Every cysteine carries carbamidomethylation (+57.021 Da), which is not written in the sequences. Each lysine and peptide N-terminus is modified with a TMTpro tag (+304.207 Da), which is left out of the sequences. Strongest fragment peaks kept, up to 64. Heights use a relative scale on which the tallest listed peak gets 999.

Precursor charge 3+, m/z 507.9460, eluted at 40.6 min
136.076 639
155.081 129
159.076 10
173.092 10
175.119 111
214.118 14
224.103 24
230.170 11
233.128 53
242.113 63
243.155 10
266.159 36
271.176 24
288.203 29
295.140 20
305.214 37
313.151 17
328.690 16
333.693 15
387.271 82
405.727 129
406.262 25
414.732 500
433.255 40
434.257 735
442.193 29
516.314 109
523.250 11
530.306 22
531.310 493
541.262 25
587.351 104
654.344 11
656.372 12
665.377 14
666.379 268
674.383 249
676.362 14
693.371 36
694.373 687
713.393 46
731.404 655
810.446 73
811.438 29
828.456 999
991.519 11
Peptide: EPYPGSAEVIR
Match probability: 0.99
Other contenders: none
Modifications: only the fixed ones | Molecular formula: C62[13C]7H109N15[15N]2O21 | Error: +0.1 ppm | Explained intensity: 95% | Cleavages seen: 10 of 10 | Precursor neutral mass: 1520.816 Da | Stretches of unproven order: none
Interpreted peaks: 136.076 -> immonium Y, 155.081 -> int(PG), 159.076 -> int(SA), 175.119 -> y1, 224.103 -> int(PGS-18), 242.113 -> int(PGS), 271.176 -> y2-17, 288.203 -> y2, 305.214 -> intact tag, 313.151 -> int(PGSA), 328.690 -> y6-18(2+), 387.271 -> y3, 405.727 -> y8-18(2+), 406.262 -> a1, 414.732 -> y8(2+), 434.257 -> b1, 442.193 -> int(PGSAE), 516.314 -> y4, 531.310 -> b2, 541.262 -> int(PGSAEV), 587.351 -> y5, 656.372 -> y6-18, 666.379 -> a3, 674.383 -> y6, 676.362 -> b3-18, 694.373 -> b3, 713.393 -> y7-18, 731.404 -> y7, 810.446 -> y8-18, 811.438 -> y8-17, 828.456 -> y8, 991.519 -> y9

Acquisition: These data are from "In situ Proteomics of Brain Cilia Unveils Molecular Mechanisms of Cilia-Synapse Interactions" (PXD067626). This one is from Mus musculus. Conditions of this sample: extract: streptavidin-enriched biotinylated proteins; fraction: fraction 3. Peptides were generated by digestion with trypsin. Fragmentation method: HCD.